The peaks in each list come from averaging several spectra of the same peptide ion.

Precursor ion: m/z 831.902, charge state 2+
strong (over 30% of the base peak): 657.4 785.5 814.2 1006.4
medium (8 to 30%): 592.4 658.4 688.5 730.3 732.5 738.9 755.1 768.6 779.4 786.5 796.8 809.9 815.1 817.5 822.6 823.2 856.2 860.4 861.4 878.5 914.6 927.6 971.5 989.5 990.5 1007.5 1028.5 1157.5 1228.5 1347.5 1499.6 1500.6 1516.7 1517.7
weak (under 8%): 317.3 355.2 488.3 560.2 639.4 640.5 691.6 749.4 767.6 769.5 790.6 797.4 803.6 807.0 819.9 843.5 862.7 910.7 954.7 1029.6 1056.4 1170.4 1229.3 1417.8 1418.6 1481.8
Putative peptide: SVTFAENEQPNEAVK
Conf.: secure, 99%
Modifications: none
Chemical formula: C71H111N19O27
Calculated monoisotopic mass: 1661.7897 Da
Bonds covered: 12 of 14
Protein's organism: Schizosaccharomyces pombe
Stretches of unproven order: S1-V2, N11-E12
Ions assigned: 317.3 is y3, 488.3 is b5-H2O, 560.2 is y5, 639.4 is y6-H2O, 640.5 is y6-NH3, 657.4 is y6, 658.4 is y6 iso1, 688.5 is y12(2+), 738.9 is y13(2+), 749.4 is b7, 767.6 is y7-H2O, 779.4 is y14-H2O(2+), 785.5 is y7, 786.5 is y7 iso1, 823.2 is prec-H2O(2+), 860.4 is b8-H2O, 861.4 is b8-NH3, 878.5 is b8, 914.6 is y8, 989.5 is b9-NH3, 1006.4 is b9, 1007.5 is b9 iso1, 1028.5 is y9, 1029.6 is y9 iso1, 1157.5 is y10, 1228.5 is y11, 1229.3 is y11 iso1, 1417.8 is b13, 1499.6 is b14-NH3, 1500.6 is b14-NH3 iso1, 1516.7 is b14, 1517.7 is b14 iso1

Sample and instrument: The sample was sourced from Schizosaccharomyces pombe. The peptide ions were fragmented by CID. Fragments were measured at unit resolution, so match them within 0.5 m/z.